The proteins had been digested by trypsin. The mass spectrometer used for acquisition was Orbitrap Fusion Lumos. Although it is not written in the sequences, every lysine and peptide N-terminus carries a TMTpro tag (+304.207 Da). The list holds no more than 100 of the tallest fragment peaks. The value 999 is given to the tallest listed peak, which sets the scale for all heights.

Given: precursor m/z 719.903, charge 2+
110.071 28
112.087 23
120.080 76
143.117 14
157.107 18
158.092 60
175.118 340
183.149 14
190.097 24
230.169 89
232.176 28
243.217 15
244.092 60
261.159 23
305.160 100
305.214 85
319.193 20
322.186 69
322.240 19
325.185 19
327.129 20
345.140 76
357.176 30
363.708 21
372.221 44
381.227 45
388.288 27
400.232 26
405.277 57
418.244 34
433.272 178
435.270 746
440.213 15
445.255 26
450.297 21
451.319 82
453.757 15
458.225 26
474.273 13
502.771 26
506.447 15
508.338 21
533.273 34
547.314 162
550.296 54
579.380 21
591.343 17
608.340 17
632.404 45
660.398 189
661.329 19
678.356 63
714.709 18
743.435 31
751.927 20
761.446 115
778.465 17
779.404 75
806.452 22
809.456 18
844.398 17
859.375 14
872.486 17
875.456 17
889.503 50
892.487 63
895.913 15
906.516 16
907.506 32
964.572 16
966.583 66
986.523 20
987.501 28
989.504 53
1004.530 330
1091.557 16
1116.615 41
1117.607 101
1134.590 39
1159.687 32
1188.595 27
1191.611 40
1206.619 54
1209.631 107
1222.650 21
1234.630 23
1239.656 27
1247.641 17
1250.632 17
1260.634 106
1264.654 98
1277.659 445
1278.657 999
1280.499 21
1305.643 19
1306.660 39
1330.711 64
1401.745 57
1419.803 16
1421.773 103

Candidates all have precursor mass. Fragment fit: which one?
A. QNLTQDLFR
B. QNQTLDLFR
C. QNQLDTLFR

A - QNLTQDLFR. Matching the b and y ions to the spectrum gives 14 for A, 10 for B and 8 for C.

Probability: 99%
Fragment annotation:
m/z 112.087: imm R-NH3
m/z 120.080: imm F
m/z 157.107: y1-H2O
m/z 158.092: y1-NH3
m/z 175.118: y1
m/z 244.092: internal QD
m/z 261.159: internal LF
m/z 305.160: y2-NH3
m/z 305.214: tag ion
m/z 322.186: y2
m/z 327.129: internal TQD-H2O
m/z 345.140: internal TQD
m/z 357.176: internal QDL
m/z 405.277: a1
m/z 418.244: y3-NH3
m/z 433.272: b1
m/z 435.270: y3
m/z 458.225: internal LTQD
m/z 533.273: y4-NH3
m/z 547.314: b2
m/z 550.296: y4
m/z 632.404: a3
m/z 660.398: b3
m/z 661.329: y5-NH3
m/z 678.356: y5
m/z 743.435: b4-H2O
m/z 761.446: b4
m/z 779.404: y6
m/z 875.456: y7-NH3
m/z 889.503: b5
m/z 892.487: y7
m/z 986.523: b6-H2O
m/z 987.501: b6-NH3
m/z 989.504: y8-NH3
m/z 1004.530: b6
m/z 1117.607: b7